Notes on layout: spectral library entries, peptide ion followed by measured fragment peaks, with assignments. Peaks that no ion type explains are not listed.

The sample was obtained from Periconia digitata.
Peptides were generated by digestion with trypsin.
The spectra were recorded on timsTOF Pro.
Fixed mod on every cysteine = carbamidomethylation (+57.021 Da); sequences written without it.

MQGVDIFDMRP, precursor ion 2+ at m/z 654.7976
(260.105, 0.08) = b2
(403.209, 0.13) = y3
(518.232, 0.26) = y4
(531.214, 0.13) = b5
(646.292, 0.15) = precursor-NH3 2+
(778.370, 0.09) = y6
(893.410, 0.96) = y7
(1049.502, 1.00) = y9
(1160.538, 0.05) = y10-NH3
(1177.551, 0.46) = y10
Estimated confidence: secure

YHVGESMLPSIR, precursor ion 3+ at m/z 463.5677
(236.646, 0.01) = y4 2+
(372.195, 0.02) = a3
(375.234, 0.08) = y3
(400.192, 0.01) = b3
(454.267, 0.01) = y4-H2O
(455.257, 0.07) = y4-NH3
(472.282, 1.00) = y4
(585.368, 0.22) = y5
(586.256, 0.07) = b5
(655.282, 0.10) = b6-H2O
(673.291, 0.15) = b6
(776.337, 0.12) = a7
(786.316, 0.21) = b7-H2O
(786.416, 0.01) = y7-NH3
(804.329, 0.47) = b7
(889.422, 0.02) = a8
(917.418, 0.09) = b8
Estimated confidence: secure